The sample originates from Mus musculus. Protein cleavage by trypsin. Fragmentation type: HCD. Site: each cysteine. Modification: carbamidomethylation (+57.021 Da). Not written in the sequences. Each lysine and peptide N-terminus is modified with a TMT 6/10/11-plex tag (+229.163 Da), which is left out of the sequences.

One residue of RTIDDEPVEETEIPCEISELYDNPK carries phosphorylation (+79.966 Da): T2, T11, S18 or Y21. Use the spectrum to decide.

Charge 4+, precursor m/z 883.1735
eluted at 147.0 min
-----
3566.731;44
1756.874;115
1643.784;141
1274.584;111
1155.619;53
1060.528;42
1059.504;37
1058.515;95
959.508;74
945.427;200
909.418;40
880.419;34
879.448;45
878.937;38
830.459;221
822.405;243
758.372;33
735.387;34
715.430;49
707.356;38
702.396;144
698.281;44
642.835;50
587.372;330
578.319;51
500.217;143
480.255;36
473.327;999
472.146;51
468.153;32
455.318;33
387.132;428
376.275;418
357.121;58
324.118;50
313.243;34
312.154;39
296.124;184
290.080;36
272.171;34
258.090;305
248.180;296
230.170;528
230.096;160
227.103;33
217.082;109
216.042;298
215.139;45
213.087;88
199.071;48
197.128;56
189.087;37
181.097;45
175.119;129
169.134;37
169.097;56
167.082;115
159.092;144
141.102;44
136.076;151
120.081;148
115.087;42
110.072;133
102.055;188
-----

Assigned site Y21: RTIDDEPVEETEIPCEISELY[+79.9663]DNPK. It is Y21, and not S18, that fits y5 at 945.427 and y6 at 1058.515. When tested against b12(2+) at 822.405, y5 at 945.427 and b12 at 1643.784, the placement at Y21 holds and the placement at T11 does not. Ion evidence (b12(2+) at 822.405, b5 at 830.459 and y5 at 945.427) fits Y21, not T2.

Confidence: 0.99
Fragment matches: 376.275 -> y1, 473.327 -> y2, 587.372 -> y3, 702.396 -> y4, 945.427 -> y5, 1058.515 -> y6, 1274.584 -> y8, 715.430 -> b4, 830.459 -> b5, 959.508 -> b6, 480.255 -> b6(2+), 1155.619 -> b8, 578.319 -> b8(2+), 642.835 -> b9(2+), 707.356 -> b10(2+), 1643.784 -> b12, 822.405 -> b12(2+), 1756.874 -> b13, 878.937 -> b13(2+), 455.318 -> y2-18, 169.134 -> internal-PV-28, 189.087 -> internal-SE-28, 197.128 -> internal-PV, 199.071 -> internal-SE-18, 215.139 -> internal-TI, 217.082 -> internal-SE, 227.103 -> internal-EP, 230.096 -> internal-PC-28, 258.090 -> internal-PC, 290.080 -> internal-CE, 357.121 -> internal-LY[+79.9663], 387.132 -> internal-PCE, 472.146 -> internal-LY[+79.9663]D, 500.217 -> internal-EIPC, 102.055 -> immonium E, 136.076 -> immonium Y, 216.042 -> immonium Y(ph), 230.170 -> cleaved tag